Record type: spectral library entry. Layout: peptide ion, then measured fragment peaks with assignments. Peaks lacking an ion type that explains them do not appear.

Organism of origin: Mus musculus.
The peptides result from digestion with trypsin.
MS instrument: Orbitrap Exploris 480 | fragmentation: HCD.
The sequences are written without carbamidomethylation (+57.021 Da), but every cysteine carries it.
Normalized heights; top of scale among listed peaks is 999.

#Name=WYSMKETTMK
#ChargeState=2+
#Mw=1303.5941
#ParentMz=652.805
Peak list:
* 136.076 / 81 [immonium Y]
* 147.113 / 250 [y1]
* 159.092 / 408 [immonium W]
* 258.145 / 44 [int KE]
* 260.141 / 40 [y2-H2O]
* 278.154 / 95 [y2]
* 322.155 / 536 [a2]
* 350.149 / 115 [b2]
* 379.202 / 39 [y3]
* 419.173 / 37 [b3-H2O]
* 437.186 / 75 [b3]
* 478.235 / 106 [y8²⁺]
* 480.248 / 101 [y4]
* 559.765 / 165 [y9²⁺]
* 591.283 / 64 [y5-H2O]
* 609.289 / 177 [y5]
* 643.802 / 104 [prec-H2O²⁺]
* 644.293 / 297 [prec-NH3²⁺]
* 720.363 / 76 [y6-NH3]
* 737.389 / 175 [y6]
* 868.428 / 152 [y7]
* 937.450 / 75 [y8-H2O]
* 955.458 / 999 [y8]
* 1009.445 / 39 [b8-H2O]
* 1010.440 / 46 [b8-NH3]
* 1100.512 / 48 [y9-H2O]
* 1118.523 / 312 [y9]
END
Match confidence: confident, 99%

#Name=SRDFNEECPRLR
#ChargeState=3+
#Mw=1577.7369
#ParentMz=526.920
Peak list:
* 175.119 / 316 [y1]
* 227.114 / 203 [b2-NH3]
* 244.141 / 111 [b2]
* 262.668 / 144 [y4-NH3²⁺]
* 271.184 / 212 [y4²⁺]
* 342.138 / 144 [b3-NH3]
* 351.197 / 426 [y5²⁺]
* 359.166 / 162 [b3]
* 415.721 / 648 [y6²⁺]
* 520.915 / 185 [prec-H2O³⁺]
* 521.246 / 428 [prec-NH3³⁺]
* 524.329 / 615 [y4-NH3]
* 610.796 / 493 [y9²⁺]
* 620.281 / 366 [b5]
* 646.276 / 310 [b10²⁺]
* 668.309 / 999 [y10²⁺]
* 684.360 / 251 [y5-NH3]
* 721.325 / 191 [a6]
* 749.317 / 530 [b6]
* 813.404 / 198 [y6-NH3]
* 878.361 / 644 [b7]
END
Match confidence: confident, 99%